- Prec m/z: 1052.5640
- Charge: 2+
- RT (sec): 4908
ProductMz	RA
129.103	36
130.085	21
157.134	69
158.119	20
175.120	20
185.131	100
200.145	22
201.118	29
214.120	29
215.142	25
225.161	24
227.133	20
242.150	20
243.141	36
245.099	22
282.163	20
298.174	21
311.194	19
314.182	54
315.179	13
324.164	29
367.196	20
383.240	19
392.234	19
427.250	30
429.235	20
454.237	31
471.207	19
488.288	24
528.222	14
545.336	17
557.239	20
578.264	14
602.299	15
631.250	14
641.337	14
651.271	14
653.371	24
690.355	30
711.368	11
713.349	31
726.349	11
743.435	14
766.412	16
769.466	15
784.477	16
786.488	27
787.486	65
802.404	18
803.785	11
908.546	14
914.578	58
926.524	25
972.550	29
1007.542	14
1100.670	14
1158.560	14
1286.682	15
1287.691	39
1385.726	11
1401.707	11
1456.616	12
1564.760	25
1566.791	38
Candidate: AIELLYDADADLSLIQGRK
P(correct): 90%
Other contenders: none in contention
Calculated monoisotopic mass: 2103.1212 Da
Intensity explained: 24%
Backbone bonds with an ion: 7 of 18
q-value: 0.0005
Species: Corynebacterium glutamicum
Explained peaks: 130.085 y1-NH3, 157.134 a2, 185.131 b2, 427.250 b4, 488.288 y4, 784.477 y7-NH3, 914.578 y8, 1286.682 y12, 1401.707 y13, 1564.760 y14

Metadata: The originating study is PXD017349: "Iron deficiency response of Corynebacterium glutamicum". Sampled organism(s): Corynebacterium glutamicum ATCC 13032. Sample conditions: strain: ATCC 13032; genotype: wild type; material: cells; medium: glucose minimal medium; time: late exponential phase; treatment: regular iron; dose: 36 µM iron. Digest: trypsin. Source instrument: TripleTOF 6600.